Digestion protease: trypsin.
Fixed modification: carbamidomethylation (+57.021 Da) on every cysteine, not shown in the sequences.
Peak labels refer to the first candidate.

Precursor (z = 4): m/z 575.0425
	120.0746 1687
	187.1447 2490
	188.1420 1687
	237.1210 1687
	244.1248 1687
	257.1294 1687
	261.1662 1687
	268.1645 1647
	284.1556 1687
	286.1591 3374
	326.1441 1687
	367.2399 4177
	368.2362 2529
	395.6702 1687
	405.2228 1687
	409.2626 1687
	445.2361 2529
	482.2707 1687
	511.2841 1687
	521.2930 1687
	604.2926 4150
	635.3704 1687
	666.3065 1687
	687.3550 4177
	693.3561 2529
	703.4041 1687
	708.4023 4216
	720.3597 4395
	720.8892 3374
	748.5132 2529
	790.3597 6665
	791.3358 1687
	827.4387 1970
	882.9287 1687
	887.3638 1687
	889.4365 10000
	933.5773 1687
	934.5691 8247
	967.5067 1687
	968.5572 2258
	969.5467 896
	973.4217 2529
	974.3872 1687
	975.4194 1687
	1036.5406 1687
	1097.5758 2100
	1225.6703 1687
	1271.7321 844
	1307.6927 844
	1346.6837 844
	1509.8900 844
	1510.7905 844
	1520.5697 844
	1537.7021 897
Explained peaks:
268.1645 → b3
367.2399 → b4
708.4023 → y5
968.5572 → y7
973.4217 → b10
1225.6703 → y9
1307.6927 → y10-NH3
Match: APVVMGSSEDVQEFLEIYRK 0.90
Modified residues: none
Theoretical neutral mass: 2296.1409 Da
Mass error: -0.0 ppm
Matched intensity: 14%
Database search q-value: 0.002
Residues whose order the peaks leave open: A1-V3, M5-D10, Q12-E13, F14-L15, E16-K20